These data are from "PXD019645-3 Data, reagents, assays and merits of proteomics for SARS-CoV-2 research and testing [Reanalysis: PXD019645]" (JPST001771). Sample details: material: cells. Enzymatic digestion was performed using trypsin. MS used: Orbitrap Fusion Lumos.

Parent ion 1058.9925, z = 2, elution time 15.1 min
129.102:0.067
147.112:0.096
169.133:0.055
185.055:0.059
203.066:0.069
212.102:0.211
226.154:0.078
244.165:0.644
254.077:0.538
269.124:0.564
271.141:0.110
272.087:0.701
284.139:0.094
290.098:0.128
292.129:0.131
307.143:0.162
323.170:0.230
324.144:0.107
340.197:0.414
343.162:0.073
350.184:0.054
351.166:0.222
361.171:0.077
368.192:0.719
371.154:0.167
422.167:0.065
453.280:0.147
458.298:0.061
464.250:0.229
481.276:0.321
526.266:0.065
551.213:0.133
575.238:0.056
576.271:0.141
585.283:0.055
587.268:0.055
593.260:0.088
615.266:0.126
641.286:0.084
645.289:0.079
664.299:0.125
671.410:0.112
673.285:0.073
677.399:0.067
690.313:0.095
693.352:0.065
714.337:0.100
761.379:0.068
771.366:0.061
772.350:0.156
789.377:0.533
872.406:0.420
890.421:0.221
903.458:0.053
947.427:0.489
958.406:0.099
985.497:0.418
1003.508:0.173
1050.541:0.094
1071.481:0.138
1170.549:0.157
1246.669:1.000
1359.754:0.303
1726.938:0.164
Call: YQWHVEDLVPWIEDC(cam)K
Posterior probability: 0.90
Molecular formula: C98H137N23O28S
Theoretical neutral mass: 2115.9724 Da
Precursor neutral mass: 2115.970 Da
Order not shown by the fragments: Y1-Q2, W3-H4, E6-D7, P10-W11
Fragment matches:
129.102: y1-H2O
147.112: y1
292.129: b2
307.143: y2
422.167: y3
551.213: y4
587.268: a4
615.266: b4
664.299: y5
714.337: b5
947.427: y7
958.406: b7
1071.481: b8
1170.549: b9